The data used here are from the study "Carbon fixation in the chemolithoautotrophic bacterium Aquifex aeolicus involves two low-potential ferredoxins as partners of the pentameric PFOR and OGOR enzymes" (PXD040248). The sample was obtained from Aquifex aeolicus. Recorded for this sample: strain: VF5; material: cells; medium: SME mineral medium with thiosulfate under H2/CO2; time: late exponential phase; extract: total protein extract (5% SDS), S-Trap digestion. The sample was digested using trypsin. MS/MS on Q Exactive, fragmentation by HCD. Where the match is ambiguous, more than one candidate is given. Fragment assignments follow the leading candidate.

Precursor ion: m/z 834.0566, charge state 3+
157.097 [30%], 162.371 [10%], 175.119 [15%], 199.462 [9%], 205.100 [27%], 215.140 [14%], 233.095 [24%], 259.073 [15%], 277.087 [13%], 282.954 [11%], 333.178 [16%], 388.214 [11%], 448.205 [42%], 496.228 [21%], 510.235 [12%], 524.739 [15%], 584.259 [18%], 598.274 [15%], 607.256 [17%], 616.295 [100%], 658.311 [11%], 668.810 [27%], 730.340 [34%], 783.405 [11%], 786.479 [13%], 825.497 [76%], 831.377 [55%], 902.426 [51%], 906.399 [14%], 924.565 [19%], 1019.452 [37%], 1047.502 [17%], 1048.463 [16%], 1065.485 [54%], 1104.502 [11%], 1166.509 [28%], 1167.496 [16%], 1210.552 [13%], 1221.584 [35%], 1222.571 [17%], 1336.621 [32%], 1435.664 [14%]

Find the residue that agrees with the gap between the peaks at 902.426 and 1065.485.
The difference is 163.059, which corresponds to tyrosine (Y), residue mass 163.063.

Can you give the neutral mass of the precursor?
The calculation (m/z − 1.00728) × 3 returns 2499.148 Da.

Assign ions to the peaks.
333.178: y3 +GEK | 448.205: y4 +N(deam) | 616.295: y6 +PA | 730.340: y7 +N | 831.377: y8 +T | 902.426: y9 +A | 1065.485: y10 +Y | 1221.584: y12 +GV | 233.095: b2 +TM | 1019.452: b9 | 1166.509: b10 +F | 1336.621: b12 +LG | 668.810: b12++ | 1435.664: b13 +V | 1048.463: y10-NH3 | 524.739: y10-NH3++ | 1104.502: b21-NH3++ | 205.100: a2 | 157.097: GV internal

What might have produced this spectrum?
#1 TMEEDKEGVFLGVYATNPAN(deam)GEK - high

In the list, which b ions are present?
b2, b9, b10, b12 and b13.

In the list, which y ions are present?
y3, y4, y6, y7, y8, y9, y10 and y12.

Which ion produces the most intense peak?
The peak at m/z 616.295 is assigned to y6, which represents the last 6 residues (PANGEK), charge 1+.

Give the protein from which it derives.
Leucine--tRNA ligase subunit alpha (leuS, O66680), residues 323 to 345.